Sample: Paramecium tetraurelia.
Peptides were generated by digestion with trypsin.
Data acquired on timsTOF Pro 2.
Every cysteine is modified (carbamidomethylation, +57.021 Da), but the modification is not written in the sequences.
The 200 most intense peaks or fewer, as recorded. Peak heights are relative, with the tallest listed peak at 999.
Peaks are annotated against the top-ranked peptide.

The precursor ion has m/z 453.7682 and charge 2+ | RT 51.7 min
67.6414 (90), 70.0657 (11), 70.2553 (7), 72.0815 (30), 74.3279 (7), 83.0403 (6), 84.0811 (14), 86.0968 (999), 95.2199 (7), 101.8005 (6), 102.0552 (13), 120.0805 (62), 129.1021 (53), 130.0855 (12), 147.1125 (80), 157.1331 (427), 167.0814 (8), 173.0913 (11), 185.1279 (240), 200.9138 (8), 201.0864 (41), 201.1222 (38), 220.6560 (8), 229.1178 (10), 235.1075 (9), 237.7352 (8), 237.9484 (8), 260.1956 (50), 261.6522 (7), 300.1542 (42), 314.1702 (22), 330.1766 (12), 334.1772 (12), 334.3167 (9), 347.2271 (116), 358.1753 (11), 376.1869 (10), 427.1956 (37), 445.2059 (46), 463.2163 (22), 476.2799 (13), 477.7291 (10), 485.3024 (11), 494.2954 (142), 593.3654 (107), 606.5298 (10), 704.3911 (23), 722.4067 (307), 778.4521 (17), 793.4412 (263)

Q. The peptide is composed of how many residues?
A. A total of 8 residues.

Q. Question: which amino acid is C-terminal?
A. K (lysine).

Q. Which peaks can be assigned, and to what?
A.
* 147.11 = y1 +K
* 260.20 = y2 +L
* 347.23 = y3 +S
* 494.30 = y4 +F
* 593.37 = y5 +V
* 722.41 = y6 +E
* 793.44 = y7 +A
* 185.13 = b2 +LA
* 314.17 = b3 +E
* 129.10 = y1-H2O
* 130.09 = y1-NH3
* 704.39 = y6-H2O
* 157.13 = a2
* 173.09 = internal-AE-CO
* 201.09 = internal-AE
* 201.12 = internal-SL
* 229.12 = internal-EV
* 235.11 = internal-FS
* 300.15 = internal-AEV
* 334.18 = internal-VFS
* 358.18 = internal-EVF-H2O
* 376.19 = internal-EVF
* 463.22 = internal-EVFS
* 72.08 = V immonium
* 84.08 = K-NH3 immonium
* 86.10 = L/I immonium
* 102.06 = E immonium
* 120.08 = F immonium

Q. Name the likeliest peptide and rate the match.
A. LAEVFSLK [99%]

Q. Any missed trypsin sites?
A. Missed cleavages: none.

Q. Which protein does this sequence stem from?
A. MmgE/PrpD N-terminal domain-containing protein (GSPATT00022808001, A0E2W9), residues 246 to 253; it is shared, with other genes numbering 1.